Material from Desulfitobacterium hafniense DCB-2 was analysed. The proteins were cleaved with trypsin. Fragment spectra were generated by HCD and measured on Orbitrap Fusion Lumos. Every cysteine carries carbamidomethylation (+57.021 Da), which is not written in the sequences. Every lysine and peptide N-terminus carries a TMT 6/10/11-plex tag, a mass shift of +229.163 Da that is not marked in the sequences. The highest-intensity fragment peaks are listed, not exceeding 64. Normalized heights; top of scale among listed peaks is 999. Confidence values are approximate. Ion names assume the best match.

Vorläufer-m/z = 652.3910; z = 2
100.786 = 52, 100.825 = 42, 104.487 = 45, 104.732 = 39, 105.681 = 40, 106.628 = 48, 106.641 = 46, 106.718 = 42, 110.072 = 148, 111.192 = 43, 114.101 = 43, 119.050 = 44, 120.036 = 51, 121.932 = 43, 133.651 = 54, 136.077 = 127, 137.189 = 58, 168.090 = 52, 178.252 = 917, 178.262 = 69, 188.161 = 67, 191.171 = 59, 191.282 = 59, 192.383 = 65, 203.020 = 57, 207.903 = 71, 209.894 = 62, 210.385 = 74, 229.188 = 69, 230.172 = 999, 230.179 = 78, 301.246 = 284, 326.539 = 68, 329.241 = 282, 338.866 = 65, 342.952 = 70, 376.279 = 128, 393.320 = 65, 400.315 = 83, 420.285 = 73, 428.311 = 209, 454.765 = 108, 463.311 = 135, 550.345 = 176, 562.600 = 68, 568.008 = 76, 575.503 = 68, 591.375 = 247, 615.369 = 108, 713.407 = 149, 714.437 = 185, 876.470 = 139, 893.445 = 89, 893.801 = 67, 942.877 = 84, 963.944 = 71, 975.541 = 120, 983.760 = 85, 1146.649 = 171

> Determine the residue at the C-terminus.
K (lysine).

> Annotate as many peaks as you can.
Y immonium at 136.077, tag ion at 230.172, a1 at 301.246, b1 at 329.241, y1 at 376.279, a2 at 400.315, b2 at 428.311, y2 at 463.311, y3 at 550.345, b3 at 591.375, y4 at 713.407, y5 at 876.470, y6 at 975.541

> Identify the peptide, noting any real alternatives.
VVYYSSK, probability 99%